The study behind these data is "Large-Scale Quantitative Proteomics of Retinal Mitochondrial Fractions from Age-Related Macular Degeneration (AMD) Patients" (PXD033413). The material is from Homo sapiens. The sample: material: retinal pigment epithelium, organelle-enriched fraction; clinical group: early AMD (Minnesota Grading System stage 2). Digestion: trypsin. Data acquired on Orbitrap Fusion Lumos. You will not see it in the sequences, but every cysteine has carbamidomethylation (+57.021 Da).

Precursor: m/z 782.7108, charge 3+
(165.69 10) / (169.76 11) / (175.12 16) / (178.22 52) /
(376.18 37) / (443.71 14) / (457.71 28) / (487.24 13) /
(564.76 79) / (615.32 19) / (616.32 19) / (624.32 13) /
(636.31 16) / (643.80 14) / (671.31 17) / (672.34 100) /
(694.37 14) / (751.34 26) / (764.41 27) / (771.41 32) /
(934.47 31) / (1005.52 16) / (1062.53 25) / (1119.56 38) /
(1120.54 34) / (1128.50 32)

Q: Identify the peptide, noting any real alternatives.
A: RNEHVDYVDVGGAYVGPTQNR (0.99)

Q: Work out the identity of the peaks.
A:
* 672.34 = y(6)
* 564.76 = b(9)^2
* 1119.56 = y(11)
* 376.18 = b(6)^2
* 1128.50 = b(9)
* 771.41 = y(7)
* 934.47 = y(8)
* 457.71 = b(7)^2
* 751.34 = b(6)
* 1062.53 = y(10)
* 615.32 = y(5)
* 671.31 = b(12)^2
* 175.12 = y(1)
* 636.31 = b(5)
* 1005.52 = y(9)